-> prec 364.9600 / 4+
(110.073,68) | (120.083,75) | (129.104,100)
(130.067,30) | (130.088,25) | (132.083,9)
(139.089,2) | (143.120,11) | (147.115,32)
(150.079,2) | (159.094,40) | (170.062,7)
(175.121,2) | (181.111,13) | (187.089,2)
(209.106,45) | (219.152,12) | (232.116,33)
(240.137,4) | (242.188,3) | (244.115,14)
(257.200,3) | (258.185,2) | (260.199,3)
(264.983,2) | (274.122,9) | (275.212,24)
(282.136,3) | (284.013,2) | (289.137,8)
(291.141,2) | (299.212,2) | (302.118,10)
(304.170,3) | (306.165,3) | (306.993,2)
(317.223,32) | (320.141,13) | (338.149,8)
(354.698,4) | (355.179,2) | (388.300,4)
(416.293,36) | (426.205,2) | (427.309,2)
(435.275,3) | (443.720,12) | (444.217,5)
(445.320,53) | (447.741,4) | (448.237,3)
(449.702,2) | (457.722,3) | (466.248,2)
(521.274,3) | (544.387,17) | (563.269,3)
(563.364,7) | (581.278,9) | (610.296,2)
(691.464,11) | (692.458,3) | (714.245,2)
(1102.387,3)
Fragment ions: {"147.115": "y1", "275.212": "y2", "388.300": "y3", "445.320": "y4", "544.387": "y5", "691.464": "y6", "209.106": "b2", "338.149": "b3", "466.248": "b4", "129.104": "y1-H2O", "130.088": "y1-NH3", "257.200": "y2-H2O", "258.185": "y2-NH3", "427.309": "y4-H2O", "320.141": "b3-H2O", "448.237": "b4-H2O", "563.269": "b5-NH3", "282.136": "b5-NH3^2", "181.111": "a2", "242.188": "int LK", "299.212": "int GLK", "304.170": "int FVG", "110.073": "Imm-H", "120.083": "Imm-F", "159.094": "Imm-W"}
Call: HAEKNWFVGLKK [confident, 99%]
Error: +8.4 ppm; Share of listed intensity explained: 65%

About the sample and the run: Taxonomy: Homo sapiens. Protein cleavage by trypsin. Fragmentation type: HCD.